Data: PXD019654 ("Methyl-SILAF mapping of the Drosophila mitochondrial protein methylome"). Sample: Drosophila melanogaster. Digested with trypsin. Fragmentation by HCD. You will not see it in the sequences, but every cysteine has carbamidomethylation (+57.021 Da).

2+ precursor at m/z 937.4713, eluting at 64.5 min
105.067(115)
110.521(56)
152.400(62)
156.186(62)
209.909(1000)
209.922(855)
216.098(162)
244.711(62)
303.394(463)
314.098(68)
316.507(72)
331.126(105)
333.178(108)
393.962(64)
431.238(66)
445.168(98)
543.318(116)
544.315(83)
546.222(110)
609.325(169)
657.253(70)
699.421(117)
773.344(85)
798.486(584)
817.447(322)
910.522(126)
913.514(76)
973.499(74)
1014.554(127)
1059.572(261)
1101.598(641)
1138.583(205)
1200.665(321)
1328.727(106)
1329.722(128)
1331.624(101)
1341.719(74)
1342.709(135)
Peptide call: SQDNTQVSTDVRPIGEK
Est. probability: 99%
Modified residues: none; Error: +5.5 ppm; Matched intensity: 42%; Backbone bonds with an ion: 12 of 16; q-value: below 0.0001; From protein: Mitochondrial import inner membrane translocase subunit Tim21 (Dmel\CG7382, Q9VMR0); Observed mass: 1872.928 Da; Order not shown by the fragments: S1-Q2, P13-I14, G15-K17
Labelled peaks:
y_3 333.178
y_5 543.318
y_6 699.421
y_7 798.486
y_8 913.514
y_9 1014.554
y_10 1101.598
y_11 1200.665
y_12 1328.727
b_2 216.098
b_3 331.126
b_4 445.168
b_5 546.222
b_7 773.344
b_12 1331.624
b_3-NH3 314.098
b_6-NH3 657.253
y_12+i 1329.722